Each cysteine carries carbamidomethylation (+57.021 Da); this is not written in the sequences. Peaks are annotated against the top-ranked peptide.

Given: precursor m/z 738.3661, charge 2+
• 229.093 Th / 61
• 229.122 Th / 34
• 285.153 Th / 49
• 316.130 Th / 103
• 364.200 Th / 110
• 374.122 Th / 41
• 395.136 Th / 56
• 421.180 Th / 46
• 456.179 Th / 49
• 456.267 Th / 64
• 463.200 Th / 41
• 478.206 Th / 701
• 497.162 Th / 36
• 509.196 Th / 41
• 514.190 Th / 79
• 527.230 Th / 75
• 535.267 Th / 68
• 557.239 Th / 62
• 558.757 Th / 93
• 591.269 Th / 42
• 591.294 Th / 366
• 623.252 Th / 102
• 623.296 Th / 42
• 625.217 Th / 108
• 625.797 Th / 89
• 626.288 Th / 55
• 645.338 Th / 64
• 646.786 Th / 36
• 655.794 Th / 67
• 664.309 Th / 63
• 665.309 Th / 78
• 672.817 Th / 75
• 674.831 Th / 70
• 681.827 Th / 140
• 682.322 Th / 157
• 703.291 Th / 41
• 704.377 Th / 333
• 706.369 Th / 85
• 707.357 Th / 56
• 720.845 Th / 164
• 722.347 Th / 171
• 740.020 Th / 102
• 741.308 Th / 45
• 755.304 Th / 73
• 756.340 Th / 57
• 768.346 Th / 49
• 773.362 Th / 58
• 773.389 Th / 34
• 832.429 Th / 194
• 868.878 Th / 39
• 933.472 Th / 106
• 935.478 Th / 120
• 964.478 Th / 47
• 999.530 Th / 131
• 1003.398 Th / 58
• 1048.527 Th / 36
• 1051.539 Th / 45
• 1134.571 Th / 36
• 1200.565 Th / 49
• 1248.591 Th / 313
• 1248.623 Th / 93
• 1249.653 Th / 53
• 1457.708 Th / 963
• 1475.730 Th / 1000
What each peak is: 229.093 NGG internal, 285.153 b3, 478.206 y4, 591.294 y5, 626.288 b7-H2O, 672.817 y13-H2O^2, 681.827 y13^2, 704.377 y6, 832.429 y7, 933.472 y8, 1134.571 y10, 1248.591 y12, 1475.730 parent
Sequences that fit:
- INGGSNTQLLN(deam)GMR (confidence 90%)
Modifications: deamidation on N11; Chemical formula: C59H102N20O22S; Monoisotopic mass: 1474.7198 Da; Precursor error: -1.5 ppm; Share of listed intensity explained: 43%; Bond coverage: 9 of 13

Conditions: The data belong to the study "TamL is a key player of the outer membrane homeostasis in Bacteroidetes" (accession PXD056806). Sample origin: Flavobacterium johnsoniae. Proteins were subjected to digestion with trypsin. Instrument for these spectra: timsTOF Pro.